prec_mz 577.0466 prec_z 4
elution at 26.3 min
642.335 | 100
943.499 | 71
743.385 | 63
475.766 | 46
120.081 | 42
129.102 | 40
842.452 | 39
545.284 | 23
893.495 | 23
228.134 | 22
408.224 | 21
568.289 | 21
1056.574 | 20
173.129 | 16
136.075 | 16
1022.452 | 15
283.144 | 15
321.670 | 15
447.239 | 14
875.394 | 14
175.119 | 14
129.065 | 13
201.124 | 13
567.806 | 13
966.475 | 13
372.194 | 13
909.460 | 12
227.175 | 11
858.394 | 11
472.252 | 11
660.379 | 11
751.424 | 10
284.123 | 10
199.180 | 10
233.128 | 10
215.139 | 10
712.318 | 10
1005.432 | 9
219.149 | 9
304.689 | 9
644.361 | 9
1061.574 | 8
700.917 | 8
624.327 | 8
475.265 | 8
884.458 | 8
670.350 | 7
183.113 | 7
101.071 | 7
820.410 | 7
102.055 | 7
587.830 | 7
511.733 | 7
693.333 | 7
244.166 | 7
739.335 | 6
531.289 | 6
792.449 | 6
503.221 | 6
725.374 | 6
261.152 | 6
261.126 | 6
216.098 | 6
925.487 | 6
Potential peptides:
1) AGVFYKENGPGEITVTPHFGGK | near certain
Modified residues: none; Chemical formula: C106H157N27O31; Precursor mass error: +1.5 ppm; Share of listed intensity explained: 64%; Protein: Oxidoreductase domain protein (Amuc_2166, B2UPU5); Observed mass: 2304.157 Da
Fragment assignments:
642.335 y6
943.499 y9
743.385 y7
120.081 F immonium
129.102 y1-H2O
842.452 y8
545.284 y5
228.134 b3
408.224 y4
1056.574 y10
173.129 int(TV-CO)
136.075 Y immonium
321.670 y6++
447.239 y13+++
129.065 b2
201.124 int(TV)
966.475 b9
372.194 y7++
909.460 b8
472.252 y9++
284.123 int(PGE)
215.139 int(IT)
884.458 y17++
670.350 y13++
183.113 int(TV-H2O)
101.071 a2
820.410 y16++
102.055 E immonium
725.374 y7-H2O
261.152 y3
925.487 y9-H2O

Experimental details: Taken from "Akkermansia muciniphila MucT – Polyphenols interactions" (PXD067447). Taxon: Akkermansia muciniphila ATCC BAA-835. Sample details: strain: MucT (ATCC BAA-835); material: cells; medium: basal medium; treatment: vehicle control; time: 21 h. The proteins had been digested by trypsin. Fragmentation by HCD; spectra measured on Orbitrap Exploris 480.